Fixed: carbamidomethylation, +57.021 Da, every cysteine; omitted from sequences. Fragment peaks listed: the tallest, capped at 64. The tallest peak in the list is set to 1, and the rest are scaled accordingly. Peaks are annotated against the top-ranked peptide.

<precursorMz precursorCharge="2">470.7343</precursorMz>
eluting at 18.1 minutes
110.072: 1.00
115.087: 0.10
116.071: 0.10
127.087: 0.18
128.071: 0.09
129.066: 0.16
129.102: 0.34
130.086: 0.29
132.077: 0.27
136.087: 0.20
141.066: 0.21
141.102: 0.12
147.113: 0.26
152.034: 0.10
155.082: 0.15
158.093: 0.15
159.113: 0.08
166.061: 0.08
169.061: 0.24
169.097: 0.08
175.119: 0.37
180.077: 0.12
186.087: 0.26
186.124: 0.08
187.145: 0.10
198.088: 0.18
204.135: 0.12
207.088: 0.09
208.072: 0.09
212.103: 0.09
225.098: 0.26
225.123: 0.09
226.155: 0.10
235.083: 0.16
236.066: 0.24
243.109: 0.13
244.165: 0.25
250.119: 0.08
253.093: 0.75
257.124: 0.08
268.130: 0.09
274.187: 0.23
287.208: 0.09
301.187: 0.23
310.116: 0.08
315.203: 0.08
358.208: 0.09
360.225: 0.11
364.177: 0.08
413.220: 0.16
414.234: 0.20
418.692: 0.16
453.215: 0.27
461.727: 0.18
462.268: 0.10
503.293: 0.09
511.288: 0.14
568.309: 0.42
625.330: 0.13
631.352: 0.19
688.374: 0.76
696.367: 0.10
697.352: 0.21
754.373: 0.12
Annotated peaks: 110.072: immonium H, 158.093: y1-NH3, 175.119: y1, 186.087: GGA internal, 225.098: a2, 235.083: b2-H2O, 253.093: b2, 257.124: GGAA internal, 274.187: y2, 310.116: b3, 413.220: y9++, 461.727: p-H2O++, 503.293: y5, 631.352: y7, 688.374: y8
Ranked matches:
  DHGGAAASVR (very strong, 99%)
PTMs: none; Chemical formula: C37H61N15O14; Calculated mass: 939.4522 Da; Bonds covered: 6 of 9; Residues the ladder does not order: G4-A5, A6-S8

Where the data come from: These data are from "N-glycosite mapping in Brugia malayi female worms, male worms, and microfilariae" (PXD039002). In terms of species, the sample is from Brugia malayi. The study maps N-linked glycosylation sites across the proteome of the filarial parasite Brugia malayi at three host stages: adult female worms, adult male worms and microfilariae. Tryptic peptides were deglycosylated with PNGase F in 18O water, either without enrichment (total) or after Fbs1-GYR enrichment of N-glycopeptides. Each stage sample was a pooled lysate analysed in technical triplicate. Conditions of this sample: material: microfilariae; time: microfilariae; treatment: PNGase F deglycosylation in 18O water; extract: total tryptic peptides (no enrichment). Enzymatic digestion was performed using trypsin. Measured on Q Exactive (HCD).